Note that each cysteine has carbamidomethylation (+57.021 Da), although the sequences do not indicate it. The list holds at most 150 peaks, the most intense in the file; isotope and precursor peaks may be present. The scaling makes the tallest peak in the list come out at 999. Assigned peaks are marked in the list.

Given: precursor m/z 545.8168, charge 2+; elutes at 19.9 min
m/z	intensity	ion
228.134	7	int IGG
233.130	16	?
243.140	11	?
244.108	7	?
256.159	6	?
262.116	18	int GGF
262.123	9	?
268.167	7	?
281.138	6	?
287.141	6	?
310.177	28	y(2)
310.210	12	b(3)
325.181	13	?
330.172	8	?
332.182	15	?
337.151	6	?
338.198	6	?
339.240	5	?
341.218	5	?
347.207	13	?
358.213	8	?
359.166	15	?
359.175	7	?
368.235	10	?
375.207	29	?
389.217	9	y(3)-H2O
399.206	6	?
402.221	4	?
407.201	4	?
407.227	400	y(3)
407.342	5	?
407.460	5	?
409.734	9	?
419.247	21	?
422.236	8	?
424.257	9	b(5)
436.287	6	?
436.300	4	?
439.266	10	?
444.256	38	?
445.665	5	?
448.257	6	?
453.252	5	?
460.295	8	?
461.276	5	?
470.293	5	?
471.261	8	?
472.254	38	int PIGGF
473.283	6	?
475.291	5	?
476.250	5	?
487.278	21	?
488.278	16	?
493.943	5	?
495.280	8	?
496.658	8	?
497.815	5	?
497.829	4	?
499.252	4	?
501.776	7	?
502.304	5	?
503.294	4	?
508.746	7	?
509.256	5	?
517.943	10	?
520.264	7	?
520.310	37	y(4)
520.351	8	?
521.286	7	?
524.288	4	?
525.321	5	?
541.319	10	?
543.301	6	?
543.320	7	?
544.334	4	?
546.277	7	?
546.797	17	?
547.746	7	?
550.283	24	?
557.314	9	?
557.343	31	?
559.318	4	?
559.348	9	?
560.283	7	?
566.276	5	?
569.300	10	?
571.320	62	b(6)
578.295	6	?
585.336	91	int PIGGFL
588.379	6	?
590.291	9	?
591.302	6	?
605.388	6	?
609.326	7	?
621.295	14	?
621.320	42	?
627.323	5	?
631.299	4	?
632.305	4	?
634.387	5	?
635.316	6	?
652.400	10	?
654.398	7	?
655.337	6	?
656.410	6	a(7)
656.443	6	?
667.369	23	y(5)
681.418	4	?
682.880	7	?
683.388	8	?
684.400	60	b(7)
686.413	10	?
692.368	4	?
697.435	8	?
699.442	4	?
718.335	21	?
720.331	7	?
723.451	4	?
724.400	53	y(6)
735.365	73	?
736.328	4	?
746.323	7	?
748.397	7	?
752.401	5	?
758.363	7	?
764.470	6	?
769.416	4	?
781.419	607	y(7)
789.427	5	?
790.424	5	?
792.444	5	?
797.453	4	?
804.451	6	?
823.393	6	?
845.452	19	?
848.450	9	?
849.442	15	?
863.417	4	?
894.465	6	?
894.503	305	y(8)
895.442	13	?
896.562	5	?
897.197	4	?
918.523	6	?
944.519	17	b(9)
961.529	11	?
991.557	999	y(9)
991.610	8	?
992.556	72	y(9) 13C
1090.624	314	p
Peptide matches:
* VPIGGFLPYK, 0.99
Modified residues: none
Chemical formula: C55H83N11O12
Theoretical neutral mass: 1089.6223 Da
Mass error: -2.9 ppm
Matched intensity: 73%
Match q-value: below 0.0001
From protein: Peptidase M23 (Amuc_0391, B2UNB8)
Protein's organism: Akkermansia muciniphila
Neutral mass: 1089.619 Da
Order not shown by the fragments: none

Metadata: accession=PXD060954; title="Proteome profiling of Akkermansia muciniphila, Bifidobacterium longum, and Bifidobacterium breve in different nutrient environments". Sampled organism(s): Akkermansia muciniphila ATCC BAA-835. Sample details: strain: ATCC BAA-835; treatment: monoculture; medium: BHI base medium; material: cell pellet; time: 24 h. Digested with trypsin. Spectrometer: timsTOF Pro.